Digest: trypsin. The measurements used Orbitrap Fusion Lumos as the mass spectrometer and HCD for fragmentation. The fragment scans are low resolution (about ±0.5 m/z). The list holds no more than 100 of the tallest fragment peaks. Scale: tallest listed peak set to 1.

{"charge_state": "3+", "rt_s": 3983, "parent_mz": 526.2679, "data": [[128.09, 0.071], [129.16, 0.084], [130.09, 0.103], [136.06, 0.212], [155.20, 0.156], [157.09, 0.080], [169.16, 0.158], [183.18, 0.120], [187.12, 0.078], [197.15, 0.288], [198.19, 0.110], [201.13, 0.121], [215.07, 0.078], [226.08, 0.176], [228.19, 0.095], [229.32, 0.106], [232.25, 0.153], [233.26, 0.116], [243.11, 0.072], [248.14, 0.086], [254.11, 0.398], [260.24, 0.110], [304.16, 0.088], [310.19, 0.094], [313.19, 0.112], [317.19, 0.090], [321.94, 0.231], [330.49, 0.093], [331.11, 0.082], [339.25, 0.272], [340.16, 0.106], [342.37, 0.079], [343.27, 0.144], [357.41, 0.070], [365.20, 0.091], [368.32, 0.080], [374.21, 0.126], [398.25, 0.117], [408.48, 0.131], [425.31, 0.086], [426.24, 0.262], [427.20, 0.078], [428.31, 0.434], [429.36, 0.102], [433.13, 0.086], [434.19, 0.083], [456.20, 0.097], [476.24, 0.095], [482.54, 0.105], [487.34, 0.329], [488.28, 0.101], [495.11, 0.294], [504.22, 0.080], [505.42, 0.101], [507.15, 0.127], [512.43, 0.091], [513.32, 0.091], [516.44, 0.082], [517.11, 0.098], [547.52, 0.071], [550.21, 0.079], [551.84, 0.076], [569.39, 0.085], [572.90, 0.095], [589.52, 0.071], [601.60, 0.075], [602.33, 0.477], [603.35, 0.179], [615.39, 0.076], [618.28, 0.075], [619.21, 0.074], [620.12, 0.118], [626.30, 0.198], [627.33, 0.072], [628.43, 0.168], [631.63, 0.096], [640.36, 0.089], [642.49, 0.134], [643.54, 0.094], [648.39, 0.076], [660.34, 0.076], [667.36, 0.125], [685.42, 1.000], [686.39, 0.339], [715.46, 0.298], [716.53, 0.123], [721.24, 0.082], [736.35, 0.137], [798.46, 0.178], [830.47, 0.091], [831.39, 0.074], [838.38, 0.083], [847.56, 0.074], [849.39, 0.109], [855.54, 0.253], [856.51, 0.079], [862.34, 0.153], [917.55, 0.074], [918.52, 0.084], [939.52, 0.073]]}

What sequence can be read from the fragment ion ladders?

Given a precursor m/z of 526.2679 and a charge of 3+, the neutral mass equals 1575.782 Da.

y ions read from the C-terminal end; the starting point is water plus a proton (19.018):
y2 260.24: +241.22 = a gap that could be K/Q + L/I
y3 374.21: +113.97 = N
y4 487.34: +113.13 = L/I
y5 602.33: +114.99 = D
y6 715.46: +113.13 = L/I
y7 830.47: +115.01 = D
y8 917.55: +87.08 = S
Subtracting the last y ion from MH+: 659.24 = a stretch that the mass alone does not identify

b series from the N-terminal end, starting value H+ (1.007):
b(n) 313.19: +312.18 = perhaps R + R
b(n) 426.24: +113.05 = L/I
b(n) 513.32: +87.08 = S
b(n) 660.34: +147.02 = perhaps F, or M(+15.99)
b(n) 862.34: +202.00 = a gap that could be A + M, or D + S, or T + T

Putting the steps together: [312.18]LS[147.02]SDLDLN[241.22]. This is not a full sequence. Mass does not tell L from I, so L stands for either.

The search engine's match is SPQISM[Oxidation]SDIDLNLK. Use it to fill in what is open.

312.18 = SPQ (calculated 312.143)
147.02 = M[Oxidation] (calculated 147.035)
241.22 = LK (calculated 241.179)
The peptide's calculated mass is 1575.781 Da.

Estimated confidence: confident
Peak identities: 130.09 y1-NH3, 157.09 a2, 243.11 y2-NH3, 260.24 y2, 313.19 b3, 374.21 y3, 398.25 a4, 426.24 b4, 427.20 b4 isotope, 487.34 y4, 513.32 b5, 602.33 y5, 603.35 y5 isotope, 660.34 b6, 715.46 y6, 716.53 y6 isotope, 830.47 y7, 862.34 b8, 917.55 y8